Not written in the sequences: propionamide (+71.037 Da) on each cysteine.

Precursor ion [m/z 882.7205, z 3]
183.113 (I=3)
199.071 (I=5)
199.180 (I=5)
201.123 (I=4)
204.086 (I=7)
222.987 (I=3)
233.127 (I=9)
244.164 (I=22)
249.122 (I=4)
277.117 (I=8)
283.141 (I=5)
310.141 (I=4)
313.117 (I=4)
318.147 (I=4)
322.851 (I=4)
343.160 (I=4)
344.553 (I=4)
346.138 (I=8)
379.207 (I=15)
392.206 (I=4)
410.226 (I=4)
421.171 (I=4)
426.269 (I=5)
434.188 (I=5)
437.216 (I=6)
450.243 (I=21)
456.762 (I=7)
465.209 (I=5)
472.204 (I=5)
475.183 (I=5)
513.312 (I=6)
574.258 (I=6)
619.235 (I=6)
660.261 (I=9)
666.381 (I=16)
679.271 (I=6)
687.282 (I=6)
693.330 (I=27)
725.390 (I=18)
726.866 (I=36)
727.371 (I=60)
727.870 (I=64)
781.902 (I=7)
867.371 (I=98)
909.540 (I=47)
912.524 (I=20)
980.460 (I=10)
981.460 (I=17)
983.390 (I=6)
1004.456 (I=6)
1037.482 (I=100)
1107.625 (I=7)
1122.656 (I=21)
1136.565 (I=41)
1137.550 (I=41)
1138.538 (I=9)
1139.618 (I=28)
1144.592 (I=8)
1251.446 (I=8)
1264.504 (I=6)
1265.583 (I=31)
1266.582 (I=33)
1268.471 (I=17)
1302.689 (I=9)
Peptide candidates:
1. ESFEGQMTEDNIEVGICNEAGFR [0.90]
Modified residues: only the fixed ones | Formula: C110H168N30O42S2 | Calculated mass: 2645.1374 Da | Precursor mass error: +0.9 ppm | Intensity explained: 44% | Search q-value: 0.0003 | From protein: Proteasome subunit alpha type-2 (PSMA2, P25787) | Residues: 197-219 | Organism: Homo sapiens | Precursor neutral mass: 2645.140 Da | Order taken from the database: E1-N11, N18-E19, G21-R23
Assigned peaks:
183.113 (I=3) [?]
199.071 (I=5) [b2-H2O]
199.180 (I=5) [?]
201.123 (I=4) [?]
204.086 (I=7) [?]
222.987 (I=3) [?]
233.127 (I=9) [?]
244.164 (I=22) [?]
249.122 (I=4) [?]
277.117 (I=8) [?]
283.141 (I=5) [?]
310.141 (I=4) [?]
313.117 (I=4) [?]
318.147 (I=4) [?]
322.851 (I=4) [?]
343.160 (I=4) [int(DNI)]
344.553 (I=4) [?]
346.138 (I=8) [b3-H2O]
379.207 (I=15) [y3]
392.206 (I=4) [?]
410.226 (I=4) [?]
421.171 (I=4) [int(SFEG)]
426.269 (I=5) [?]
434.188 (I=5) [y7 2+]
437.216 (I=6) [?]
450.243 (I=21) [y4]
456.762 (I=7) [?]
465.209 (I=5) [?]
472.204 (I=5) [int(EDNI)]
475.183 (I=5) [b4-H2O]
513.312 (I=6) [?]
574.258 (I=6) [?]
619.235 (I=6) [?]
660.261 (I=9) [b6-H2O]
666.381 (I=16) [?]
679.271 (I=6) [?]
687.282 (I=6) [?]
693.330 (I=27) [y6]
725.390 (I=18) [?]
726.866 (I=36) [?]
727.371 (I=60) [?]
727.870 (I=64) [?]
781.902 (I=7) [?]
867.371 (I=98) [y7]
909.540 (I=47) [?]
912.524 (I=20) [?]
980.460 (I=10) [y8]
981.460 (I=17) [?]
983.390 (I=6) [?]
1004.456 (I=6) [?]
1037.482 (I=100) [y9]
1107.625 (I=7) [?]
1122.656 (I=21) [?]
1136.565 (I=41) [y10]
1137.550 (I=41) [?]
1138.538 (I=9) [?]
1139.618 (I=28) [?]
1144.592 (I=8) [?]
1251.446 (I=8) [b11-NH3]
1264.504 (I=6) [?]
1265.583 (I=31) [y11]
1266.582 (I=33) [y11 isotope]
1268.471 (I=17) [b11]
1302.689 (I=9) [?]

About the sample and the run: Origin (species): Homo sapiens. Conditions of this sample: material: brain tissue, Brodmann area 39; extract: sarkosyl-insoluble fraction; clinical group: progressive supranuclear palsy. Digestion enzyme: trypsin. Instrument: Q Exactive HF; fragmentation: HCD.